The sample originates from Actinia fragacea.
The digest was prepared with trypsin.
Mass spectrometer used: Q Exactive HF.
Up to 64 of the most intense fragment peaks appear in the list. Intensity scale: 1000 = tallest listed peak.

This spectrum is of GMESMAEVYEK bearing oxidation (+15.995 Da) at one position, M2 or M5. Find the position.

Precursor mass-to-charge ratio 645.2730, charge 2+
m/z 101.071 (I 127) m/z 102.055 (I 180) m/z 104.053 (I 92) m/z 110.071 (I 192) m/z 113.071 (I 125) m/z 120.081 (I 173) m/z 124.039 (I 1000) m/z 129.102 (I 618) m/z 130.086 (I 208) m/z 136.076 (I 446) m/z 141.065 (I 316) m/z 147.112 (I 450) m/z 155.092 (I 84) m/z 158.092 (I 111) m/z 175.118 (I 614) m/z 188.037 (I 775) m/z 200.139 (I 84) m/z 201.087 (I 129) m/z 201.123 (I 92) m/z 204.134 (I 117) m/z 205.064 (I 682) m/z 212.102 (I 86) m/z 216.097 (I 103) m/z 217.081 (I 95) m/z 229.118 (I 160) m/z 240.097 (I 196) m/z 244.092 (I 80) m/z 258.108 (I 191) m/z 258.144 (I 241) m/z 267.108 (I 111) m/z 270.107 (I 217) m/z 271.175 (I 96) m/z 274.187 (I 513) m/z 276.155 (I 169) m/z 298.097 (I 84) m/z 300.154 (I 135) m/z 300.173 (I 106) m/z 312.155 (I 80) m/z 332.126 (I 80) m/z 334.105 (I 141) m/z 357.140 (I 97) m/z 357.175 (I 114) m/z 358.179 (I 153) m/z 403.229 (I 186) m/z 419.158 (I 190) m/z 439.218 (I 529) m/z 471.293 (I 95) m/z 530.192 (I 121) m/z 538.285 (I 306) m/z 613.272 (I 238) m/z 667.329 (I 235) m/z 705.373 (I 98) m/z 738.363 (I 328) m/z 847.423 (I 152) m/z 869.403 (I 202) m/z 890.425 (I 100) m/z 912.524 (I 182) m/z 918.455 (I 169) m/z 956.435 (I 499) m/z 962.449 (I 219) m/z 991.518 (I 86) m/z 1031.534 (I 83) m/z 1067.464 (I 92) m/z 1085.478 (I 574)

M2 accounts for b(2) at 205.064, y(8) at 956.435 and y(9) at 1085.478, which M5 cannot do. The modification is placed on M2, which gives GM[Oxidation]ESMAEVYEK.

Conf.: confident
Peak labels:
immonium E 102.06
immonium M 104.05
y(1)-H2O 129.10
y(1)-NH3 130.09
immonium Y 136.08
b(2)-CH4SO 141.07
y(1) 147.11
b(2) 205.06
y(2)-H2O 258.14
b(3)-CH4SO 270.11
y(2) 276.16
internal-AEV 300.15
internal-MAE 332.13
b(3) 334.11
b(4)-CH4SO 357.14
internal-ESMA 419.16
y(3) 439.22
y(4) 538.29
parent-CH4SO 2+ 613.27
y(5) 667.33
y(6) 738.36
y(7) 869.40
y(8) 956.44
y(9)-H2O 1067.46
y(9) 1085.48